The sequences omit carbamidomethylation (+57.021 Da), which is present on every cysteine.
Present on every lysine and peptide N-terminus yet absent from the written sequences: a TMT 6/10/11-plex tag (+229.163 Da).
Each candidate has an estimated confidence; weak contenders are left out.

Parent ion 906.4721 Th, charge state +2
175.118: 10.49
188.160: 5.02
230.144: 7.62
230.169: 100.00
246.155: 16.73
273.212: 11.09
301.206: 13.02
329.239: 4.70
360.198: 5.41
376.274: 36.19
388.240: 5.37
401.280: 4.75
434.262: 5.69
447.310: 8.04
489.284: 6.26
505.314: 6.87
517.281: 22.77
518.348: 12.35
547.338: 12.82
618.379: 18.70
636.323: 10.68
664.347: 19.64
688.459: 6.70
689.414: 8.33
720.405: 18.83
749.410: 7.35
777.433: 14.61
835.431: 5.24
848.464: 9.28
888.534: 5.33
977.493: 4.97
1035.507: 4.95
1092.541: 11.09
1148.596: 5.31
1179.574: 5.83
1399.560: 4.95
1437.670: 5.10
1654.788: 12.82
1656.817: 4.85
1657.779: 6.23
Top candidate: ASEFLAEDSQEK, 99%
PTMs: only the fixed ones
Molecular formula: C73[13C]8H128N16[15N]2O28
Calculated mass: 1810.9355 Da
Precursor mass error: -3.2 ppm
Explained intensity: 61%
Ion assignments: 376.274 is y1, 505.314 is y2, 720.405 is y4, 835.431 is y5, 1035.507 is y7, 1148.596 is y8, 301.206 is b1, 388.240 is b2, 517.281 is b3, 664.347 is b4, 777.433 is b5, 848.464 is b6, 1092.541 is b8, 1179.574 is b9, 273.212 is a1, 489.284 is a3, 230.169 is intact tag

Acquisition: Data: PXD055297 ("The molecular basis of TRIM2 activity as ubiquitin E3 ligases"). The study's record names Homo sapiens and Mus musculus. The study identifies ubiquitination substrates of the E3 ligase TRIM2 with ubiquitin-specific proximity labelling and TMT proteomics in transfected HEK293-T cells, maps TMEM106B ubiquitination sites and interactors, and profiles the full proteome of wild type versus TRIM2/TRIM3 double knockout mouse stem cell-derived neurons. Recorded for this sample: method: TMT isobaric labelling, high pH reversed-phase fractionation, nanoLC-MS/MS DDA; fraction: fraction 7. Protein digestion was performed with trypsin. The peptide ions were fragmented by HCD.